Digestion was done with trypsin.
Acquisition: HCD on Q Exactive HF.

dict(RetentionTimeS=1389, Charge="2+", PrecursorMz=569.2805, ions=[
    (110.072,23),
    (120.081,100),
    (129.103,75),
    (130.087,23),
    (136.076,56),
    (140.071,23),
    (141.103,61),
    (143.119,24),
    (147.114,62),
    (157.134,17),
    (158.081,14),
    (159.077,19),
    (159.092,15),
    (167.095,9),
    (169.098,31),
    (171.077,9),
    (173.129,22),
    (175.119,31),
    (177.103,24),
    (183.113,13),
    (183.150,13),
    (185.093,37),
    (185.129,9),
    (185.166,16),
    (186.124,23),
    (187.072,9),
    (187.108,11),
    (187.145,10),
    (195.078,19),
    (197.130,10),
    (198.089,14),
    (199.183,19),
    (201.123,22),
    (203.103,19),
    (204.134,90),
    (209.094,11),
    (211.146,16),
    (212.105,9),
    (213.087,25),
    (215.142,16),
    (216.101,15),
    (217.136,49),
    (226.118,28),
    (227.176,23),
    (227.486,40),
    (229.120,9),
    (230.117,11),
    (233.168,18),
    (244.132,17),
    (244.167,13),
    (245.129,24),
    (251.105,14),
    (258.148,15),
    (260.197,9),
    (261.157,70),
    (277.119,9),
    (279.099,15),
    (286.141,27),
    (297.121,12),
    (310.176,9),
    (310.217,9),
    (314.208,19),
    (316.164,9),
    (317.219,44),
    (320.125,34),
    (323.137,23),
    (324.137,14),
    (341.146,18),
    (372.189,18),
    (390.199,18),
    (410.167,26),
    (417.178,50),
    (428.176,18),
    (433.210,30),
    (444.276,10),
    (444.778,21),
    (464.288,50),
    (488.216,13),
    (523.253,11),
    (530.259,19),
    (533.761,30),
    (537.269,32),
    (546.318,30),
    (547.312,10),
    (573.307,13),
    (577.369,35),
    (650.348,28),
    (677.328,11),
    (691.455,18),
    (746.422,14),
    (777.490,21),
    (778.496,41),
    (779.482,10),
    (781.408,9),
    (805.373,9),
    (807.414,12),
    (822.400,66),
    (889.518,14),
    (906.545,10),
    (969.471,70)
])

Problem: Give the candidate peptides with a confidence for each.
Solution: APFD(+57.02)LFENK (prob. 90%)

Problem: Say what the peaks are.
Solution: y1 (147.114), y2 (261.157), y3 (390.199), y4 (537.269), y5 (650.348), y6 (822.400), y7 (969.471), y8²⁺ (533.761), b2 (169.098), b3 (316.164), b4 (488.216), y1-H2O (129.103), y1-NH3 (130.087), y2-NH3 (244.132), y3-H2O (372.189), y6-NH3 (805.373), a2 (141.103), int. PFD(+57.02) (417.178), int. FD(+57.02)L (433.210), int. PFD(+57.02)L (530.259), int. PFD(+57.02)LF (677.328), imm(F) (120.081)